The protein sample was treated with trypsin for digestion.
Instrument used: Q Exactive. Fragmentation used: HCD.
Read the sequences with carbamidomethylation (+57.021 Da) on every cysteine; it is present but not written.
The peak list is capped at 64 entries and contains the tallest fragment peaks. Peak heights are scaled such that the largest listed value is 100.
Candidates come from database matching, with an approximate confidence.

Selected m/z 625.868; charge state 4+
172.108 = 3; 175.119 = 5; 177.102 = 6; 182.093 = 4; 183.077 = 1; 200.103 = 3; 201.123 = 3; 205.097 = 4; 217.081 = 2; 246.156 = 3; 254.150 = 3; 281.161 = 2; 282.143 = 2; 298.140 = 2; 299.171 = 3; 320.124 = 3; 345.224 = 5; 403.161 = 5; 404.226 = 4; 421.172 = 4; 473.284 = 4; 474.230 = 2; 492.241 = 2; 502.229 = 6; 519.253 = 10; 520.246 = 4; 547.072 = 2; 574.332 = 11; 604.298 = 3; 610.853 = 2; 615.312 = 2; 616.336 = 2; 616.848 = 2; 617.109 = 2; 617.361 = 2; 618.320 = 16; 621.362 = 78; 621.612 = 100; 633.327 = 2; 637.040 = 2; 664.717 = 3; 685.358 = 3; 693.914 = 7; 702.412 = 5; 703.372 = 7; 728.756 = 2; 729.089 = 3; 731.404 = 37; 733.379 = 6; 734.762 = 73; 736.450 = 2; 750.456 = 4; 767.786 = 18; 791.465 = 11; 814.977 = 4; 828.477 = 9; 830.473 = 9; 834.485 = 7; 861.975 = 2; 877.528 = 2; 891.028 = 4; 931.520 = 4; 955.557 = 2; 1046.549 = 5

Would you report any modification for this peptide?
None to report.

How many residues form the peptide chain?
Its length is 23 residues.

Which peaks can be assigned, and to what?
{"y1": 175.119, "y2": 246.156, "y3": 345.224, "y4": 473.284, "y5": 574.332, "y6": 703.372, "y16 2+": 861.975, "y18 3+": 664.717, "y19 3+": 702.412, "y20 3+": 734.762, "y21 3+": 767.786, "y22 3+": 791.465, "b2": 200.103, "b3": 299.171, "y6-H2O": 685.358, "y17-NH3 2+": 931.520, "b2-H2O": 182.093, "b2-NH3": 183.077, "b3-H2O": 281.161, "b3-NH3": 282.143, "b16-NH3 2+": 834.485, "b17-NH3 2+": 891.028, "a2": 172.108, "precursor-H2O 4+": 621.362, "precursor-NH3 4+": 621.612}

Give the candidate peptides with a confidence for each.
QAVPLLRPERPLVGTGLETQVAR [99%]

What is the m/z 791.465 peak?
m/z: 791.465 | Ion: y22 3+ | Description: the last 22 residues (AVPLLRPERPLVGTGLETQVAR), charge 3+

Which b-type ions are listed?
b2 and b3.